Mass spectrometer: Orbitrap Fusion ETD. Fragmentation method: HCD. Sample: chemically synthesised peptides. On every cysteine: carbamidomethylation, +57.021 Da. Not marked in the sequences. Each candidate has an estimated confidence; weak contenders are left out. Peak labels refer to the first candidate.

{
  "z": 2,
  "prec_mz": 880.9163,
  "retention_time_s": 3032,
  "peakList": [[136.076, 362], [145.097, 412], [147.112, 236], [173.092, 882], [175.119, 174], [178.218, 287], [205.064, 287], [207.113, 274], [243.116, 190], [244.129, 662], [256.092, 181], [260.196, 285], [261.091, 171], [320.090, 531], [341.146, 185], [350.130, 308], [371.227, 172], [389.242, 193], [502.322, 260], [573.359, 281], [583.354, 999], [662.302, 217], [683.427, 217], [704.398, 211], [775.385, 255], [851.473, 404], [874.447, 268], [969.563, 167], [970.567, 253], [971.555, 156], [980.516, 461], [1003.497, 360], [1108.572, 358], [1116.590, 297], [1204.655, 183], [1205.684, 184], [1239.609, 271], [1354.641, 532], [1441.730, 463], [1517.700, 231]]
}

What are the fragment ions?
147.112 (y1 +K) | 662.302 (y6) | 775.385 (y7 +L) | 874.447 (y8 +V) | 1003.497 (y9 +E) | 1116.590 (y10 +L) | 1441.730 (y13 +PDL) | 205.064 (b2 +M(ox)G) | 320.090 (b3 +D) | 256.092 (b3-CH4SO)

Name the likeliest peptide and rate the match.
M(ox)GDPDLLEVLAEEGEK
P(correct): 99%